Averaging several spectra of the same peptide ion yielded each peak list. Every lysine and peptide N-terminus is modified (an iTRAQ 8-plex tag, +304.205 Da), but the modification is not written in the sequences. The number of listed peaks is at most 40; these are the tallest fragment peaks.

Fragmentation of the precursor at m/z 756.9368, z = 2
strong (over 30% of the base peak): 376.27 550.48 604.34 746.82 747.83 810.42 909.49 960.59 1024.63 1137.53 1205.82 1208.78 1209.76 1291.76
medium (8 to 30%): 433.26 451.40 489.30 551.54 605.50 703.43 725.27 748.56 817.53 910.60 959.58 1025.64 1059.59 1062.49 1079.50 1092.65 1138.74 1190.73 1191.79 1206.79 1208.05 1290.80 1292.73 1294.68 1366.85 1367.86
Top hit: AIDVNMNK
Reliability: 99%
Also possible: none
PTMs: only the fixed ones; Elemental formula: C51[13C]14H113N17[15N]2O19S; Cleavages seen: 6 of 7; From protein: 3-phosphoshikimate 1-carboxyvinyltransferase, chloroplastic (At2g45300, P05466); Position in protein: 397-404; Species: Arabidopsis thaliana; Order not shown by the fragments: M6-N7
Marked peaks: 451.40 y(1) +K; 810.42 y(4) +NMN; 909.49 y(5) +V; 1024.63 y(6) +D; 1137.53 y(7) +I; 376.27 b(1) +A; 489.30 b(2) +I; 604.34 b(3) +D; 703.43 b(4) +V; 817.53 b(5) +N; 1062.49 b(7) +MN; 433.26 y(1)-H2O; 605.50 b(3) M+1; 910.60 y(5) M+1; 1025.64 y(6) M+1

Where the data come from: Organism of origin: Arabidopsis thaliana. Fragmentation mode: CID. Fragment tolerance: 0.5 m/z.